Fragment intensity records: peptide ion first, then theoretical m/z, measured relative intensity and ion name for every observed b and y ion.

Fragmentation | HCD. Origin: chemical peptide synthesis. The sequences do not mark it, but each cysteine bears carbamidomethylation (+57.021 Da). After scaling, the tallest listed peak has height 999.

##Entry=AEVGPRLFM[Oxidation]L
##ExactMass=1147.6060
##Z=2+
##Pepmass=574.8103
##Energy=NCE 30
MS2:
132.1019[70] y(1)
201.0870[999] b(2)
279.1373[190] y(2)
300.1554[100] b(3)
357.1768[60] b(4)
396.7255[60] y(6)++
425.2362[20] y(7)++
426.2057[40] y(3)
435.7452[40] b(8)++
474.7704[150] y(8)++
509.2629[60] b(9)++
610.3307[50] b(6)
723.4148[110] b(7)
792.4437[290] y(6)
849.4651[779] y(7)
870.4832[270] b(8)
948.5335[500] y(8)
1017.5186[90] b(9)

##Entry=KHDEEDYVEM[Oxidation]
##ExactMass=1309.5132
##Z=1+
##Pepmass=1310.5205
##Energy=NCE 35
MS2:
166.0532[50] y(1)
266.1612[480] b(2)
295.0958[100] y(2)
381.1881[320] b(3)
394.1642[70] y(3)
510.2307[290] b(4)
557.2276[40] y(4)
639.2733[450] b(5)
754.3002[899] b(6)
917.3635[839] b(7)
1016.4319[999] b(8)
1145.4746[470] b(9)
1182.4255[90] y(9)

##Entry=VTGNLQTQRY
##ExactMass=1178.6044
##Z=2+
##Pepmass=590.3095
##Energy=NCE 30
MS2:
182.0812[20] y(1)
201.1234[460] b(2)
258.1448[10] b(3)
338.1823[170] y(2)
372.1878[130] b(4)
404.7192[30] y(6)++
461.7407[10] y(7)++
466.2408[200] y(3)
485.2718[100] b(5)
490.2514[50] y(8)++
499.7725[30] b(9)++
540.7753[160] y(9)++
567.2885[659] y(4)
613.3304[30] b(6)
695.3471[829] y(5)
714.3781[30] b(7)
808.4312[350] y(6)
922.4741[150] y(7)
979.4955[999] y(8)
1080.5432[280] y(9)

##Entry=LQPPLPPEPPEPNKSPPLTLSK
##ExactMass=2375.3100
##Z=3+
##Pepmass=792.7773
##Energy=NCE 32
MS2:
147.1128[118] y(1)
234.1448[236] y(2)
242.1499[526] b(2)
339.2027[21] b(3)
347.2289[86] y(3)
378.2367[86] y(7)++
421.7527[11] y(8)++
448.2766[129] y(4)
485.8002[32] y(9)++
542.8217[21] y(10)++
549.3395[21] b(5)
591.3481[462] y(11)++
658.4134[129] y(6)
704.3958[11] y(13)++
752.9221[462] y(14)++
755.4662[934] y(7)
817.4434[21] y(15)++
842.4982[451] y(8)
865.9698[107] y(16)++
914.4962[999] y(17)++
970.5931[86] y(9)
971.0382[64] y(18)++
1019.5646[75] y(19)++
1068.0909[526] y(20)++
1084.6361[43] y(10)
1181.6888[150] y(11)
1407.7842[21] y(13)
1504.8369[97] y(14)
1730.9324[21] y(16)
1827.9851[21] y(17)

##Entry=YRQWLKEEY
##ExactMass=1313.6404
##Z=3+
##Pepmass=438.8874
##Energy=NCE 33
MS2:
182.0812[999] y(1)
317.6584[139] b(4)++
320.1717[472] b(2)
341.1763[28] y(5)++
374.2005[28] b(5)++
438.2480[166] b(6)++
448.2303[611] b(3)
502.7693[472] b(7)++
567.2905[361] b(8)++
568.2613[416] y(4)
576.2958[28] y(8)++
634.3096[749] b(4)
681.3454[139] y(5)
747.3937[777] b(5)
875.4886[139] b(6)

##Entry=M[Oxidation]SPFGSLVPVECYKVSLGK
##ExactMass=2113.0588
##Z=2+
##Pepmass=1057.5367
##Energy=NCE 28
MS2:
204.1343[40] y(2)
235.0747[50] b(2)
317.2183[40] y(3)
404.2504[90] y(4)
479.1959[40] b(4)
503.3188[30] y(5)
536.2173[30] b(5)
623.2494[40] b(6)
631.4138[20] y(6)
736.3334[120] b(7)
794.4771[20] y(7)
835.4019[330] b(8)
940.5029[380] y(17)++
954.5077[40] y(8)
984.0190[30] y(18)++
1031.5231[20] b(10)
1083.5503[50] y(9)
1182.6188[10] y(10)
1279.6715[999] y(11)
1378.7399[160] y(12)
1491.8240[50] y(13)
1578.8560[30] y(14)
1635.8774[30] y(15)

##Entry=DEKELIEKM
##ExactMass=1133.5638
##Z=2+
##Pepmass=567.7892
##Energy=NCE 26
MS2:
150.0583[240] y(1)
245.0768[160] b(2)
278.1533[430] y(2)
373.1718[60] b(3)
407.1959[260] y(3)
445.7544[500] y(7)++
493.2637[110] b(8)++
502.2144[120] b(4)
510.2757[999] y(8)++
520.2800[230] y(4)
615.2985[330] b(5)
633.3640[200] y(5)
728.3825[410] b(6)
762.4066[410] y(6)
857.4251[609] b(7)
890.5016[260] y(7)
985.5201[170] b(8)